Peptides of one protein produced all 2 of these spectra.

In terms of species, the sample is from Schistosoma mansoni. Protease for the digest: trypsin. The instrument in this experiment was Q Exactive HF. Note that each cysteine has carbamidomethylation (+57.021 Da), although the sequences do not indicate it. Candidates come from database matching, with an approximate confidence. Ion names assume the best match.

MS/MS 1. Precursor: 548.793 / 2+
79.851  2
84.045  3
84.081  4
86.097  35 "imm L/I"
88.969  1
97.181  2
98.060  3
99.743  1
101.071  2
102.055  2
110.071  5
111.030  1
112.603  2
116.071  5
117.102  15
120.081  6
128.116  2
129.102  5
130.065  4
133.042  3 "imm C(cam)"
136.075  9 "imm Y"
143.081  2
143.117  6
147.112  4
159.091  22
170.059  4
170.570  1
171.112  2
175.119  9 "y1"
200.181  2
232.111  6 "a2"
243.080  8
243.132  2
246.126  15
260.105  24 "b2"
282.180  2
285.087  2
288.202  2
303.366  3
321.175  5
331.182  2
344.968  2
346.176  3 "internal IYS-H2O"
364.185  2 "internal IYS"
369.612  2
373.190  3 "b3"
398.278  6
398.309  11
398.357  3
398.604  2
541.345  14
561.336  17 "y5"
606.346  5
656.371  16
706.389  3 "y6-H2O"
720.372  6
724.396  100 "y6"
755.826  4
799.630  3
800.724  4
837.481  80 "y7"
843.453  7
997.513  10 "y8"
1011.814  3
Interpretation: VCIYSLVSR (99%)

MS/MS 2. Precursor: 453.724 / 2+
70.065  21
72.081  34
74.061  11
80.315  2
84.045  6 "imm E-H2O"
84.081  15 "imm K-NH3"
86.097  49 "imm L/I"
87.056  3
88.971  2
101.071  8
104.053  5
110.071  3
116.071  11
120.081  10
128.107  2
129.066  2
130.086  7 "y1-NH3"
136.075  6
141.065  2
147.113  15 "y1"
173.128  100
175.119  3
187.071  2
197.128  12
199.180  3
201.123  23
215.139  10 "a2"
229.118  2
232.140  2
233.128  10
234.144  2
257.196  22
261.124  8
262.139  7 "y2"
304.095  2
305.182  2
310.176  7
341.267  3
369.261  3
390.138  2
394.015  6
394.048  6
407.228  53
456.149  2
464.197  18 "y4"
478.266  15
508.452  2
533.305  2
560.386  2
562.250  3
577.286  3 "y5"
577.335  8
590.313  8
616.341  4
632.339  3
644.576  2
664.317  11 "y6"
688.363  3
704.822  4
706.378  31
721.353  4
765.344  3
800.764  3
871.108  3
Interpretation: EISLSDDK (99%)

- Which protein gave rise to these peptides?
  Ge1_WD40 domain-containing protein (A0A3Q0KLN6).